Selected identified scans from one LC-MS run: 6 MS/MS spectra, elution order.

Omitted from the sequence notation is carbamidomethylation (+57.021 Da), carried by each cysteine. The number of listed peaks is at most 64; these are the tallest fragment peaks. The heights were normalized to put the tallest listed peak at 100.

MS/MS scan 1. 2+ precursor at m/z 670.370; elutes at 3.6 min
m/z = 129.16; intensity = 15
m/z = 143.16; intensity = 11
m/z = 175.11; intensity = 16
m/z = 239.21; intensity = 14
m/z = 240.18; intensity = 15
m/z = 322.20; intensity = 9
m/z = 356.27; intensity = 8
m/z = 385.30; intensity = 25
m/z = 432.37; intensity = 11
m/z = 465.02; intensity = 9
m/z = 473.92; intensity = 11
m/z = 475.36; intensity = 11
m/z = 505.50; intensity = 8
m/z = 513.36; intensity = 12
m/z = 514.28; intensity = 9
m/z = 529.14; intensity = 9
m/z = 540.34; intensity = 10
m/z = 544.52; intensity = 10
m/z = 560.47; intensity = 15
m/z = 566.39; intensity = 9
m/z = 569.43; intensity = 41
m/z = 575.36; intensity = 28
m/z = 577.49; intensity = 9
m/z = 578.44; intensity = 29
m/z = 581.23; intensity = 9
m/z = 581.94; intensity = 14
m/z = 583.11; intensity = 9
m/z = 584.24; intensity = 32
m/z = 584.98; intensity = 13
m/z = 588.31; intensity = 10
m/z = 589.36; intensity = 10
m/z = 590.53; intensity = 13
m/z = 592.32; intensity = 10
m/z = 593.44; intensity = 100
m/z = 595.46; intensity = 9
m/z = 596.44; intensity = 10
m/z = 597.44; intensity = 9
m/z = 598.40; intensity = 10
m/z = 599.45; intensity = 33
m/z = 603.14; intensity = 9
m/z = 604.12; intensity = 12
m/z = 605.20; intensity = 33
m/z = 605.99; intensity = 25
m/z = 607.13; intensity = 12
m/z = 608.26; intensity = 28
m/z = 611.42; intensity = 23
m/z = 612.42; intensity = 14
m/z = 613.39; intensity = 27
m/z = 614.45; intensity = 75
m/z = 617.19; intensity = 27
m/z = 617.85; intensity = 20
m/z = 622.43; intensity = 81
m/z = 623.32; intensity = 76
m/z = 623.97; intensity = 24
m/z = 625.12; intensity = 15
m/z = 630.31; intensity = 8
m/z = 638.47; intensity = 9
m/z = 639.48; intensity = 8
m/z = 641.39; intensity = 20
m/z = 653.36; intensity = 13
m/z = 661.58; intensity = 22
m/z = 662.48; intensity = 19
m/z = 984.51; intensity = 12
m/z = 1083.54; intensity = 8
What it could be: {"QKVTDVEGKHAK": "90%"}
Assignments: 129.16: y1-H2O | 239.21: b2-H2O | 240.18: b2-NH3 | 356.27: b3 | 540.34: y5 | 653.36: b6-H2O | 661.58: p-H2O++ | 984.51: y9 | 1083.54: y10

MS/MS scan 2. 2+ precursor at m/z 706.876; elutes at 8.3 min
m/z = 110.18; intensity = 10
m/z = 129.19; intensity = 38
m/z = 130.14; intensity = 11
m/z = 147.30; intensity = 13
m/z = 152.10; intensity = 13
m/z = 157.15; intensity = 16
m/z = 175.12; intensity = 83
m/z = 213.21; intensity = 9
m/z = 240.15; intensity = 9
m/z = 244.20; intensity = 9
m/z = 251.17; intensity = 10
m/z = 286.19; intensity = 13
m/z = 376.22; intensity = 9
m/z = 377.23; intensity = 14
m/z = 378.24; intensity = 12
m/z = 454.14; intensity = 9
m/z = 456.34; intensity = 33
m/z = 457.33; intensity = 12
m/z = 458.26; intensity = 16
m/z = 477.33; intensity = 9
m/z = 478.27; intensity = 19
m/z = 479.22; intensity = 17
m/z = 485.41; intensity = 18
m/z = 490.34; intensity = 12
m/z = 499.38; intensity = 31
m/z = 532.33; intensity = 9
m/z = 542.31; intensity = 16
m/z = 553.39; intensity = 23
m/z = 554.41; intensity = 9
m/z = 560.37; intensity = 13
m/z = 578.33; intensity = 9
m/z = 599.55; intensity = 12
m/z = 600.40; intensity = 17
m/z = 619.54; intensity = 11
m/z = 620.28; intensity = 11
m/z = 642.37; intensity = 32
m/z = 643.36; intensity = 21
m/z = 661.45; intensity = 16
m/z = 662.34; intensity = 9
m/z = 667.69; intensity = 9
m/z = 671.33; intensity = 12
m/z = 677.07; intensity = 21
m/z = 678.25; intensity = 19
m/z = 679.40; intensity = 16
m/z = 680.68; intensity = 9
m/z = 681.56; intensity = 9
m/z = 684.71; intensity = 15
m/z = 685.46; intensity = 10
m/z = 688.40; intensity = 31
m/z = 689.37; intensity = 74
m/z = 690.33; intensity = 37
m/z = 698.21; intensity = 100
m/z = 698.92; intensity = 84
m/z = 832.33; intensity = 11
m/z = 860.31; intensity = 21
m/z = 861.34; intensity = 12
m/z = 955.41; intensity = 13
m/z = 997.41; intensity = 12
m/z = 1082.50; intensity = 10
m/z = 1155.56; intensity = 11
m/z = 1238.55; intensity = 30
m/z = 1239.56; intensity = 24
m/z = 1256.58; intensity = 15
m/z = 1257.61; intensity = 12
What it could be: {"RTAEICEHLKR": "99%"}
Assignments: 110.18: H immonium | 129.19: a1 | 157.15: y1-H2O | 175.12: y1 | 240.15: b2-H2O | 286.19: y2-NH3 or b5++ | 458.26: b4 | 478.27: y7++ | 499.38: b8++ | 553.39: y4 | 554.41: y4 isotope | 578.33: y9++ | 698.21: p-H2O++ | 860.31: b7 | 861.34: b7 isotope | 955.41: y7 | 997.41: b8 | 1082.50: a9 | 1155.56: y9 | 1238.55: b10 | 1239.56: b10 isotope | 1256.58: y10 | 1257.61: y10 isotope

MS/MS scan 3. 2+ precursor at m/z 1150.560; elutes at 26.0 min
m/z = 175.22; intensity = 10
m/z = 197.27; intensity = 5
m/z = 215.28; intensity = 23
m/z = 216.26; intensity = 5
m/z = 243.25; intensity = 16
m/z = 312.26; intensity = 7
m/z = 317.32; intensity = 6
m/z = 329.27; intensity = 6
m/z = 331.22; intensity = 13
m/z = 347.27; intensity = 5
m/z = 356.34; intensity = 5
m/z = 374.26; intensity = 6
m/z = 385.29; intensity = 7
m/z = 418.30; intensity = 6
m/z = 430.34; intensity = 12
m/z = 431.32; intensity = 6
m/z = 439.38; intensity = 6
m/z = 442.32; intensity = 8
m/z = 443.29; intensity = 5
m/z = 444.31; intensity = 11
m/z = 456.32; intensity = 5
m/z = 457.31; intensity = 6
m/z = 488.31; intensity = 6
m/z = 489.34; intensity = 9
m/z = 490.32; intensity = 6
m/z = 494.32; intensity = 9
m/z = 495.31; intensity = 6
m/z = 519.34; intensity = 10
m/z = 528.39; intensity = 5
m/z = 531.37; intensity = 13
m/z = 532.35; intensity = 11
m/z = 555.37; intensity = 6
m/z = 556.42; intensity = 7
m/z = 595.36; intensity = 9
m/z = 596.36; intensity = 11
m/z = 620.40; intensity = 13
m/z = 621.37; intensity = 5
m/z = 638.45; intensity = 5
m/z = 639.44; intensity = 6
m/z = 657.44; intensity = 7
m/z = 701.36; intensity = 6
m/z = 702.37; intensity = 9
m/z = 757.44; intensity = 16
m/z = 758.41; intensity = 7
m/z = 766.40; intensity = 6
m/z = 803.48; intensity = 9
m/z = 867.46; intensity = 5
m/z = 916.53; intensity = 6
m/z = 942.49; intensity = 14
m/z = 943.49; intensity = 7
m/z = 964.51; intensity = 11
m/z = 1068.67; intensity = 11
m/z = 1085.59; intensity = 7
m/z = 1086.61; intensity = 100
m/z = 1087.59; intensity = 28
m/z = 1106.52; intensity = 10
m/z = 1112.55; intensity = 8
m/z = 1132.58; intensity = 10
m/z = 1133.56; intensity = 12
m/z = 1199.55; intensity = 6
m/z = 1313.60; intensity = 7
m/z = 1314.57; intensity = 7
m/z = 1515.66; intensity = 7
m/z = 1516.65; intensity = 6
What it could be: {"EILTNDVSDNSGLGQHTTTAAR": "99%"}
Assignments: 175.22: y1 | 215.28: a2 | 243.25: b2 | 317.32: y3 | 356.34: b3 | 418.30: y4 | 439.38: b4-H2O | 457.31: b4 | 519.34: y5 | 620.40: y6 | 621.37: y6 isotope | 657.44: y13++ | 757.44: y7 | 867.46: y8-H2O | 942.49: y9 | 943.49: y9 isotope | 1112.55: y11 | 1199.55: y12 | 1313.60: y13 | 1314.57: y13 isotope

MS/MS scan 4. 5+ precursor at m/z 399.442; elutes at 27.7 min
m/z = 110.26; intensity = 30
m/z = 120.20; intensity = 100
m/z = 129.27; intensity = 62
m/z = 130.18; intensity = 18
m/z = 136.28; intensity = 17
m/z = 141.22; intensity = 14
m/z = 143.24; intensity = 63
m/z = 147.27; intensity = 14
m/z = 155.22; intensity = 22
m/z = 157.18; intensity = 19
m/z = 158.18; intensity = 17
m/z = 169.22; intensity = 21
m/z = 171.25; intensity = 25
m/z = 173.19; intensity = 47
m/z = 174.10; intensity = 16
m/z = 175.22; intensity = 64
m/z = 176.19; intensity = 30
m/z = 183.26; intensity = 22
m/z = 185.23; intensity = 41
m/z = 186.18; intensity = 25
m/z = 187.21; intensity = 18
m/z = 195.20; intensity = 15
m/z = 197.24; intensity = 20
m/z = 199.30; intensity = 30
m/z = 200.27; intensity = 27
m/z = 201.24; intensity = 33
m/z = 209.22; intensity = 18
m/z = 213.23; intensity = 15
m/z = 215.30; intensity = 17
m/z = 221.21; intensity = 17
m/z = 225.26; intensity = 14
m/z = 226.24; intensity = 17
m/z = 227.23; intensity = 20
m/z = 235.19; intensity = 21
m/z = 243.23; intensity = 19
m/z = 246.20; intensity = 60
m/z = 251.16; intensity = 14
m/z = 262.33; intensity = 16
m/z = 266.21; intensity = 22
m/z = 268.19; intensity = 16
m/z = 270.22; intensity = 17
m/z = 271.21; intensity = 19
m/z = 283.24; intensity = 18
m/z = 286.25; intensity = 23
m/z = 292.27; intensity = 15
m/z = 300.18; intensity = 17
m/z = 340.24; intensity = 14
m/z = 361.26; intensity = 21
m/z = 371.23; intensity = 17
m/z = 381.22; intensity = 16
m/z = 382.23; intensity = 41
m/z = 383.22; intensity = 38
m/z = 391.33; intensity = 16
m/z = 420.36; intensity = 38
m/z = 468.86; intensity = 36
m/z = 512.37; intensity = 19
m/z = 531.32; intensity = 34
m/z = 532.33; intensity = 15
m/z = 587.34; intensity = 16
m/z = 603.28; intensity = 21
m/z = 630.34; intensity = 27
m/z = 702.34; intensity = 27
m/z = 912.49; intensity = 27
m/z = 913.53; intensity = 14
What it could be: {"IGIQPGHIHKPGKVGIVSR": "90%"}
Assignments: 143.24: a2 | 157.18: y1-H2O | 171.25: b2 | 175.22: y1 | 262.33: y2 | 266.21: b3-H2O or y5++ | 361.26: y3 | 531.32: y5 | 532.33: y5 isotope | 630.34: y6 | 912.49: y9 | 913.53: y9 isotope

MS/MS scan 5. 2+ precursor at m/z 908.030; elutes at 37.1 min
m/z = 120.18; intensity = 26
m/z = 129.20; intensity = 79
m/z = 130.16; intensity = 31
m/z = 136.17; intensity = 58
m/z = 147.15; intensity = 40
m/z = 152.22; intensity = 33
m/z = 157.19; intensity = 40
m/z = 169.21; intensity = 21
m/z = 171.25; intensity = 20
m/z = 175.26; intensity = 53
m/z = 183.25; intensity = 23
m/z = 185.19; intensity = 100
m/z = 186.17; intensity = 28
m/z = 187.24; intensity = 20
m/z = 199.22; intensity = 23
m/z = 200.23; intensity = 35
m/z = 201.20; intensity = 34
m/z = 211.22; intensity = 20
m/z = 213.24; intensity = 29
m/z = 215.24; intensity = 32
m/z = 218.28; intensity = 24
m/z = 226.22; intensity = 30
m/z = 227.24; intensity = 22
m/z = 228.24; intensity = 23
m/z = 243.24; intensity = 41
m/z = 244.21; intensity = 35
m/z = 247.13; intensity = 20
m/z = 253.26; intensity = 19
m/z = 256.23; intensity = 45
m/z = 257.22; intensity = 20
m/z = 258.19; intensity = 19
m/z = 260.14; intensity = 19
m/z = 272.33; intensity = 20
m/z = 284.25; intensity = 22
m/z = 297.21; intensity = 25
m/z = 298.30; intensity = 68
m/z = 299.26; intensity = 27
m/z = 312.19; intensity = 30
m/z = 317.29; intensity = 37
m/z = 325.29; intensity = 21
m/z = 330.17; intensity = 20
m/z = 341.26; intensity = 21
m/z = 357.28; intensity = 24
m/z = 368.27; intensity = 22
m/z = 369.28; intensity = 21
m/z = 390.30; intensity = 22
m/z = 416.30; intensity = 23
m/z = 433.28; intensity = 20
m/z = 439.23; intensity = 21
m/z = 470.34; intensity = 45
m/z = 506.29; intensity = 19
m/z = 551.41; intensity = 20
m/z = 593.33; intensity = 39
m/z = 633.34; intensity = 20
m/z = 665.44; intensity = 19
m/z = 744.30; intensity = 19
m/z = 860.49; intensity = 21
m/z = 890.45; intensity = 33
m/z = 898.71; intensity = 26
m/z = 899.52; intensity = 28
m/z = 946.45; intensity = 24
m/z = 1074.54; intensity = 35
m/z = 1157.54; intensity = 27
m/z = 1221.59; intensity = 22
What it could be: {"ALIVTDKTLVQCGVVAK": "90%"}
Assignments: 129.20: y1-H2O | 147.15: y1 | 157.19: a2 | 185.19: b2 | 200.23: y2-H2O | 218.28: y2 | 298.30: b3 | 317.29: y3 | 416.30: y4 | 470.34: a5 | 633.34: y6 | 860.49: y8 | 1074.54: y10

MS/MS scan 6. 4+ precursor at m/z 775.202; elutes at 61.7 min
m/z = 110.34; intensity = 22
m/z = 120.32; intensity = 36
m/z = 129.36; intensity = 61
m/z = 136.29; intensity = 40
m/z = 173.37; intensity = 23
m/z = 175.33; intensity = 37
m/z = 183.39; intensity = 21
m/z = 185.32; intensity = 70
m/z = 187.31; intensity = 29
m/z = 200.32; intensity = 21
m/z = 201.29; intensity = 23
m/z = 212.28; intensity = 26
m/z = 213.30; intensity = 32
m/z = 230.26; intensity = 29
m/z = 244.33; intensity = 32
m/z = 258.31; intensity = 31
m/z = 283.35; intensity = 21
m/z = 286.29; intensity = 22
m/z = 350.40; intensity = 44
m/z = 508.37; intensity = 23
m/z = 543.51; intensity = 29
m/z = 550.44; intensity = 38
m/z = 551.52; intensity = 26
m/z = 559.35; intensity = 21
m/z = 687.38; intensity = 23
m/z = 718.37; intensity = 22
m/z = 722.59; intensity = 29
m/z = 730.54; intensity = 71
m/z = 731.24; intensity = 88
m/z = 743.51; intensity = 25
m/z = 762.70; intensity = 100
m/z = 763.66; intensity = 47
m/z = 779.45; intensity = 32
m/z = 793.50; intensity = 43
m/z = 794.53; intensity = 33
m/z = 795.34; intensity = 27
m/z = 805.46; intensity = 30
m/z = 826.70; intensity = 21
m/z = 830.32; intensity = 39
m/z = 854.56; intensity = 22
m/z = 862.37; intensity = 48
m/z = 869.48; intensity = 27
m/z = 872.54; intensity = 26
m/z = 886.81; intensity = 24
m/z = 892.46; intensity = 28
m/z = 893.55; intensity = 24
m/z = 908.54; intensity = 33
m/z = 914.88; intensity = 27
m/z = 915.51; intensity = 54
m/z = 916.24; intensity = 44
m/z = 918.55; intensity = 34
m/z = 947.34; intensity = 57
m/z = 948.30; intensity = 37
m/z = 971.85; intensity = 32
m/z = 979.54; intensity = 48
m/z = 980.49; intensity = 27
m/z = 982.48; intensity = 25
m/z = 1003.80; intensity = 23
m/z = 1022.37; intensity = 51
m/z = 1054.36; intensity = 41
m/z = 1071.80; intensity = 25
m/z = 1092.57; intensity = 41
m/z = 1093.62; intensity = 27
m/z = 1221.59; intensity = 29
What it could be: {"VLHATQELVTLGLAKPILIGRPNVIEM(ox)R": "90%"}
Assignments: 110.34: H immonium | 175.33: y1 | 185.32: a2 | 213.30: b2 | 350.40: b3 | 779.45: b7 | 826.70: y14++ | 862.37: y15++ | 892.46: b8 | 918.55: y16++ | 947.34: y17++ | 1003.80: y18++ | 1054.36: y19++ | 1092.57: b10 | 1093.62: b10 isotope

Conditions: The sample was taken from Escherichia coli. The sample: material: cell pellet; medium: Mueller-Hinton II broth; time: overnight culture. Proteins were subjected to digestion with trypsin. Which instrument and fragmentation? Orbitrap Fusion Lumos and HCD. Fragment m/z values are accurate only to about 0.5.